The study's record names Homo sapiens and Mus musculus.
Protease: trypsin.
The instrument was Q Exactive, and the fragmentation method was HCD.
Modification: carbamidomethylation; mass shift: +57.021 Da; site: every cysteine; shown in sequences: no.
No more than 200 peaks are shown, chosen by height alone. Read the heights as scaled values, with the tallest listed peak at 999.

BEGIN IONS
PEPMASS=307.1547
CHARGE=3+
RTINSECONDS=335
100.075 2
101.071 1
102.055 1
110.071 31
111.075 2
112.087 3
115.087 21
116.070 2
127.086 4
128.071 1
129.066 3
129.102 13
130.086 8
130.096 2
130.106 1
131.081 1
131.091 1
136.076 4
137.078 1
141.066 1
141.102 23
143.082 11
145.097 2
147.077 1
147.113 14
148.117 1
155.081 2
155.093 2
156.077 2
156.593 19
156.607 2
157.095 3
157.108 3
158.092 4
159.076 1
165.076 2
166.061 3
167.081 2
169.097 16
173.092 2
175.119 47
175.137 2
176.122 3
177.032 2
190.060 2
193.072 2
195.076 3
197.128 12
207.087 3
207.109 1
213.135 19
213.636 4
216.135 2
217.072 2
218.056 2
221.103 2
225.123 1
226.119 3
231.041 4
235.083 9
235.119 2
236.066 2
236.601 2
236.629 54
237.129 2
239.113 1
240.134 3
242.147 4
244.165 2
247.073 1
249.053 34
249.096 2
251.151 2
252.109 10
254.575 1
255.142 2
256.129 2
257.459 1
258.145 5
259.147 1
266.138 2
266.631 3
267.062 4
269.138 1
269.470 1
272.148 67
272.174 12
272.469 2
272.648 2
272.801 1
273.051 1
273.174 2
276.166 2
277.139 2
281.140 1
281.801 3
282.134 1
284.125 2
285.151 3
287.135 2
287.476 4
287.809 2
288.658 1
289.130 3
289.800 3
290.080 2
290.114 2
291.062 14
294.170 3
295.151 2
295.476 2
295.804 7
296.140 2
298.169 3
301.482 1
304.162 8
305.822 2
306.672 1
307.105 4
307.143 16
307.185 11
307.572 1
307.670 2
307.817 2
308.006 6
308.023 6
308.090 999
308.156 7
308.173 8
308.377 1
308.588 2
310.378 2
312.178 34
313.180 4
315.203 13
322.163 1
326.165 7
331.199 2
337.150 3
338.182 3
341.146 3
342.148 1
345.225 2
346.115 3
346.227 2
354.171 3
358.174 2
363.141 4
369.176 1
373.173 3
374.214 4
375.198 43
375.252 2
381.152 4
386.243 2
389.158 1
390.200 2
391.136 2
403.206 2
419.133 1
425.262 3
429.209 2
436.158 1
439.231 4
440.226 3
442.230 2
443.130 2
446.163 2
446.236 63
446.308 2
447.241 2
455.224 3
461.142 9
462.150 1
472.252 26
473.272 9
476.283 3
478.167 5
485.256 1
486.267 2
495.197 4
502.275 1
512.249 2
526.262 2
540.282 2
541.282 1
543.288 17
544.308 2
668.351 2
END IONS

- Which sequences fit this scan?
  NHQDLHR
How sure: confident, 98%

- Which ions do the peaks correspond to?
  m/z 101.07: immonium Q
m/z 110.07: immonium H
m/z 111.08: immonium H M+1
m/z 112.09: immonium R-17
m/z 156.59: y_2^2
m/z 157.10: y_2^2 M+1
m/z 157.11: y_1-18
m/z 158.09: y_1-17
m/z 175.12: y_1
m/z 176.12: y_1 M+1
m/z 213.14: y_3^2
m/z 213.64: y_3^2 M+1
m/z 235.08: b_2-17
m/z 252.11: b_2
m/z 269.14: y_6^3
m/z 269.47: y_6^3 M+1
m/z 294.17: y_2-18
m/z 295.15: y_2-17
m/z 301.48: prec-17^3
m/z 312.18: y_2
m/z 313.18: y_2 M+1
m/z 326.17: y_5-17^2
m/z 363.14: b_3-17
m/z 373.17: b_6^2
m/z 381.15: int(HQD)
m/z 403.21: y_6^2
m/z 425.26: y_3
m/z 478.17: b_4-17
m/z 495.20: b_4
m/z 668.35: y_5